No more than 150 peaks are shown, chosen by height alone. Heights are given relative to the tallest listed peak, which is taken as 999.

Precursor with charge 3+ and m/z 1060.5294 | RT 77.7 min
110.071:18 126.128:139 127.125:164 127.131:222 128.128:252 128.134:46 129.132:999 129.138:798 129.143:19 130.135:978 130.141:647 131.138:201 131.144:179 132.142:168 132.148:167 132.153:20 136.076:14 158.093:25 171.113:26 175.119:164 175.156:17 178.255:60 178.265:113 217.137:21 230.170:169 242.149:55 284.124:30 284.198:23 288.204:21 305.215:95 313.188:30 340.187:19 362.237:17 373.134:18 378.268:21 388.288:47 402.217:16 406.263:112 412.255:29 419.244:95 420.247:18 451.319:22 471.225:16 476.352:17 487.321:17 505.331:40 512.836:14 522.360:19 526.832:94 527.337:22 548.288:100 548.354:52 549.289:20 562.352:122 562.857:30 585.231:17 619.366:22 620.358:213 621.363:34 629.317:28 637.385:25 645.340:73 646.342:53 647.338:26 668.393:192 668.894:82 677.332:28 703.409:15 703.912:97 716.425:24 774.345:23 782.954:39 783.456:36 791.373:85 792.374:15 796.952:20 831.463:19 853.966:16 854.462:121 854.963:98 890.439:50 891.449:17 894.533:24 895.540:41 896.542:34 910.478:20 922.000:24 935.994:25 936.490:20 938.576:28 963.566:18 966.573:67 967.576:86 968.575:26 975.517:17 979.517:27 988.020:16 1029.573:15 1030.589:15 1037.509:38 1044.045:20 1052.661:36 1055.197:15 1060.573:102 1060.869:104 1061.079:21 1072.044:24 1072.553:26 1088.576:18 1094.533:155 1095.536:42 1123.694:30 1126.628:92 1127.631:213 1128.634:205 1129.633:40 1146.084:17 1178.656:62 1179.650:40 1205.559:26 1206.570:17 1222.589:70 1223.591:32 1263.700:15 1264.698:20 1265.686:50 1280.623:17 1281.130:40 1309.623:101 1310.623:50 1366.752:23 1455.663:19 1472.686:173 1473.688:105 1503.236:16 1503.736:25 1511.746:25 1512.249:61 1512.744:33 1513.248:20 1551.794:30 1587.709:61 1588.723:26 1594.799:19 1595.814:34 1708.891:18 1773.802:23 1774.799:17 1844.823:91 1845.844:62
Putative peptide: (+304.21)-TVDK(+304.21)APDAWDYSQGFVNEEMIR, high, 90%
Calculated monoisotopic mass: 3178.5890 Da; Backbone bonds with an ion: 20 of 21; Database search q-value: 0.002; Species: Mus musculus; Measured neutral mass: 3178.566 Da; Cleavage: one end was not made by the enzyme; Residues the ladder does not order: P6-D7
Peak identities:
* 129.13 = reporter
* 130.14 = reporter
* 129.14 = reporter
* 130.14 = reporter
* 128.13 = reporter
* 127.13 = reporter
* 620.36 = b3+
* 131.14 = reporter
* 668.39 = b7++
* 131.14 = reporter
* 1472.69 = y12+
* 132.14 = reporter
* 132.15 = reporter
* 127.13 = reporter
* 175.12 = y1+
* 1094.53 = y9+
* 126.13 = reporter
* 562.35 = b5++
* 854.46 = b10++
* 406.26 = b1+
* 1473.69 = y12+ iso1
* 1309.62 = y11+
* 548.29 = y4+
* 854.96 = b10++ iso1
* 703.91 = b8++
* 419.24 = y3+
* 305.22 = intact tag
* 526.83 = b4++
* 1844.82 = y15+
* 791.37 = y6+
* 668.89 = b7++ iso1
* 1222.59 = y10+
* 1587.71 = y13+
* 890.44 = y7+
* 1310.62 = y11+ iso1
* 128.13 = reporter
* 1095.54 = y9+ iso1
* 505.33 = b2+
* 1281.13 = y19++ iso1
* 1037.51 = y8+
* 1052.66 = b4+
* 621.36 = b3+ iso1
* 1223.59 = y10+ iso1
* 562.86 = b5++ iso1
* 1123.69 = b5+
* 284.12 = internal APD
* 677.33 = y5+
* 979.52 = b12++
* 1205.56 = y10-NH3+
* 1072.55 = b14++ iso1
* 1588.72 = y13+ iso1
* 935.99 = b11++
* 158.09 = y1-NH3+
* 1503.74 = b21++ iso1
* 1072.04 = b14++
* 716.43 = internal DK(+304.21)AP
* 774.35 = y6-NH3+
* 1773.80 = y14+
* 527.34 = b4++ iso1
* 378.27 = a1+
* 288.20 = y2+
* 796.95 = b9++
* 132.15 = reporter
* 936.49 = b11++ iso1
* 549.29 = y4+ iso1
* 129.14 = reporter
* 1455.66 = y12-NH3+
* 420.25 = y3+ iso1
* 373.13 = internal NEE
* 1280.62 = y19++
* 487.32 = b2-H2O+
* 891.45 = y7+ iso1
* 585.23 = internal PDAWD
* 1774.80 = y14+ iso1
* 1206.57 = y10-NH3+ iso1
* 1503.24 = b21++
* 402.22 = y3-NH3+
* 792.37 = y6+ iso1
* 136.08 = imm Y

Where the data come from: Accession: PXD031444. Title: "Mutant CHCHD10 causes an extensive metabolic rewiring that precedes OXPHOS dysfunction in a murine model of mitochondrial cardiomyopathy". Sample from Mus musculus. Conditions of this sample: material: heart. Proteolytic enzyme: trypsin. The peptide ions were fragmented by HCD; the mass spectrometer was Orbitrap Fusion Lumos.